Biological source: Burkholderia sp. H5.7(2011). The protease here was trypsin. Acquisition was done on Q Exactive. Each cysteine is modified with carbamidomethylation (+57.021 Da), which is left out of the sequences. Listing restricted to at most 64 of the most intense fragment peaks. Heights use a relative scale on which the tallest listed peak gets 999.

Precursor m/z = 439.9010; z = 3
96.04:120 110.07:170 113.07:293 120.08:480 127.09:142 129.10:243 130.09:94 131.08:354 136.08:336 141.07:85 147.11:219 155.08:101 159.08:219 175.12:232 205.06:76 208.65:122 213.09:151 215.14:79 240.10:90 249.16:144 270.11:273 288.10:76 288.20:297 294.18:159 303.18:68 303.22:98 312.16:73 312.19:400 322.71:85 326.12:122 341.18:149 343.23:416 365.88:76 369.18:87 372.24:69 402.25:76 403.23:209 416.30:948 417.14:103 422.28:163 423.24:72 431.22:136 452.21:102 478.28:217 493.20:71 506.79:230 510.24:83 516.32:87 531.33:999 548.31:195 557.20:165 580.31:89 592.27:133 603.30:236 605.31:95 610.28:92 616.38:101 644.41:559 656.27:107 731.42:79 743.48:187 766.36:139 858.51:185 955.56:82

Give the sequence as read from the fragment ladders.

Given a precursor m/z of 439.9010 and a charge of 3+, the neutral mass equals 1316.681 Da.

The y ions, taken from the C-terminus, build up from water plus a proton (19.018):
y1 147.11: +128.09 = K
y2 303.22: +156.11 = R
y3 416.30: +113.08 = L/I
y4 531.33: +115.03 = D
y5 644.41: +113.08 = L/I
y6 743.48: +99.07 = V
y7 858.51: +115.03 = D
y8 955.56: +97.05 = P
From: last y ion; to: whole peptide (MH+); difference: 362.13 = unidentified residues

These singly charged ions give only part of the sequence: {362.13}PDVLDLRK. Each L may be isoleucine.

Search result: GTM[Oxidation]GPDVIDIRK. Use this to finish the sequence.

362.13: GTM[Oxidation]G, 362.126 by calculation
The whole peptide comes to 1316.676 Da, against 1316.681 measured.

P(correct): 99%
Peak identities:
| m/z | ion |
|---|---|
| 147.11 | y1 +K |
| 303.22 | y2 +R |
| 416.30 | y3 +I |
| 208.65 | y3++ |
| 531.33 | y4 +D |
| 644.41 | y5 +I |
| 322.71 | y5++ |
| 743.48 | y6 +V |
| 372.24 | y6++ |
| 858.51 | y7 +D |
| 955.56 | y8 +P |
| 478.28 | y8++ |
| 506.79 | y9++ +G |
| 580.31 | y10++ +M[Oxidation] |
| 159.08 | b2 +GT |
| 129.10 | y1-H2O |
| 130.09 | y1-NH3 |
| 548.31 | y10-CH4SO++ |
| 141.07 | b2-H2O |
| 288.10 | b3-H2O |
| 557.20 | b6-H2O |
| 610.28 | b7-CH4SO |
| 656.27 | b7-H2O |
| 131.08 | a2 |
| 127.09 | internal GP-CO |
| 155.08 | internal GP |
| 205.06 | internal M[Oxidation]G |
| 213.09 | internal PD |
| 270.11 | internal GPD |
| 312.16 | internal PDV |
| 369.18 | internal GPDV |
| 417.14 | internal M[Oxidation]GPD |